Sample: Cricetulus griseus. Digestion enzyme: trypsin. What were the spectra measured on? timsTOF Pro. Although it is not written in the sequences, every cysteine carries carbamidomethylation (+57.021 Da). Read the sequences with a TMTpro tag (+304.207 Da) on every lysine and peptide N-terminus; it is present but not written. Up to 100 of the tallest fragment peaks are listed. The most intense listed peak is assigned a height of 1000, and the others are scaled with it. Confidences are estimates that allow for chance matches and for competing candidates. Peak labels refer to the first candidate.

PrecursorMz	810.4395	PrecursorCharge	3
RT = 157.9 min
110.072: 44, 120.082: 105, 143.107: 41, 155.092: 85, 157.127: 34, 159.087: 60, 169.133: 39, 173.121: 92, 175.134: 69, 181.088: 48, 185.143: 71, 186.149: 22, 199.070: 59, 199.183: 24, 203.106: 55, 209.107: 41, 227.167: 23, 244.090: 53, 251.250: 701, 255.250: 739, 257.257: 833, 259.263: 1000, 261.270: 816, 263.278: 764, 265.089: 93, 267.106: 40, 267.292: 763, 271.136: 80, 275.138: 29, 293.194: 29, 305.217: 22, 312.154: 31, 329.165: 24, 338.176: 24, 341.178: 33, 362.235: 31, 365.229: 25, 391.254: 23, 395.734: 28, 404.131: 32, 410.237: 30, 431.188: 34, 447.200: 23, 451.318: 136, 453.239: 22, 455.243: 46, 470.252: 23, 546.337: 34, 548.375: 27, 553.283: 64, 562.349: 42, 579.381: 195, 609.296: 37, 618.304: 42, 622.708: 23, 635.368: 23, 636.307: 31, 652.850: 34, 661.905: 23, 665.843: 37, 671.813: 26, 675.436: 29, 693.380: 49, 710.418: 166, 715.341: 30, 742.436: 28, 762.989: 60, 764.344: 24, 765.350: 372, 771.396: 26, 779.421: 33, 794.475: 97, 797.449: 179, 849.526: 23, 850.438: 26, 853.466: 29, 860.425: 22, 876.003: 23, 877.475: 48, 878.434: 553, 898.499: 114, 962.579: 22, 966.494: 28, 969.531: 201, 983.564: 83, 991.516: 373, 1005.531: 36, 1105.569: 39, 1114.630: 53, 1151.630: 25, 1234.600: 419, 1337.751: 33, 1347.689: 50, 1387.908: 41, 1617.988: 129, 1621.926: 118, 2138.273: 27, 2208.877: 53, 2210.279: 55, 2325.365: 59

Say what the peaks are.
- y1, 451.318
- y2, 579.381
- y3, 710.418
- y4, 797.449
- y5, 898.499
- y6, 969.531
- b1, 362.235
- b3, 636.307
- b4, 765.350
- b5, 878.434
- b6, 991.516
- b7, 1105.569
- b8, 1234.600
- b9, 1347.689
- y2-NH3, 562.349
- b3-H2O, 618.304
- b5-H2O, 860.425
- a5, 850.438

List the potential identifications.
GNCEIINELLATSMQK
Match confidence: almost certain